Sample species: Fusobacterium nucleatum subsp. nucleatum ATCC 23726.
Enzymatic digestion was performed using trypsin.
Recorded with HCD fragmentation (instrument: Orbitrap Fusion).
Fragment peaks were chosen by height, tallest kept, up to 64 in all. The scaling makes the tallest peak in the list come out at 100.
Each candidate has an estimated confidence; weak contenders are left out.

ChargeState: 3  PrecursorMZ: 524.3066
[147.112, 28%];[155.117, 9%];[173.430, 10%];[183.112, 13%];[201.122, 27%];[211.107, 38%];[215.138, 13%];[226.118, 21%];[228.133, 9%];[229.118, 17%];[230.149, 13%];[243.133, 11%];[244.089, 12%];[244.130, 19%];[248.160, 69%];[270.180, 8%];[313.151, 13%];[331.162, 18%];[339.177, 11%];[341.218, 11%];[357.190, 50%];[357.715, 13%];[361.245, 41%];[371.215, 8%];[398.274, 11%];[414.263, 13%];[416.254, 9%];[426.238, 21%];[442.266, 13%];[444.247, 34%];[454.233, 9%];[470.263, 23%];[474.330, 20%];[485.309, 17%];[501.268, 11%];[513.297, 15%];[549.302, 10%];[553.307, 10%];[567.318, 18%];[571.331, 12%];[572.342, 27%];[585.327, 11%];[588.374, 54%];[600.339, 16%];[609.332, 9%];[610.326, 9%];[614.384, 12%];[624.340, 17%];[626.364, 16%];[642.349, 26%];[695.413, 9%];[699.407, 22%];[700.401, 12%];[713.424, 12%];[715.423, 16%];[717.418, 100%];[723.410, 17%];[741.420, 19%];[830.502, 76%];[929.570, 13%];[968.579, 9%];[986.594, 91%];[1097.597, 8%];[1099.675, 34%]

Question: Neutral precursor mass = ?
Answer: 1569.898 Da [(m/z − 1.00728) × 3].

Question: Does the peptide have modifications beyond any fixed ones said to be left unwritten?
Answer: Affirmative: acetylation on the N-terminus.

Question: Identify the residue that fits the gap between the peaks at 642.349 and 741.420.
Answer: The step is 99.071; valine (V) has residue mass 99.068 and matches it.

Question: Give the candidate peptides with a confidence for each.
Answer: [Acetyl]-VSDKIGVIENLLTK
Probability correct: 85%
Runners-up: none

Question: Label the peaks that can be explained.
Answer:
- 147.112: y1+
- 248.160: y2+
- 361.245: y3+
- 474.330: y4+
- 588.374: y5+
- 717.418: y6+
- 830.502: y7+
- 929.570: y8+
- 986.594: y9+
- 1099.675: y10+
- 614.384: y11++
- 715.423: y13++
- 229.118: b2+
- 585.327: b5+
- 642.349: b6+
- 741.420: b7+
- 371.215: b7++
- 1097.597: b10+
- 549.302: b10++
- 230.149: y2-H2O+
- 699.407: y6-H2O+
- 700.401: y6-NH3+
- 968.579: y9-H2O+
- 211.107: b2-H2O+
- 454.233: b4-H2O+
- 567.318: b5-H2O+
- 624.340: b6-H2O+
- 723.410: b7-H2O+
- 201.122: a2+
- 713.424: a7+
- 215.138: internal-LT
- 228.133: internal-NL
- 243.133: internal-IE
- 244.130: internal-DK
- 270.180: internal-IGV
- 313.151: internal-SDK-H2O
- 331.162: internal-SDK
- 341.218: internal-NLL
- 442.266: internal-NLLT
- 444.247: internal-SDKI
- 470.263: internal-IENL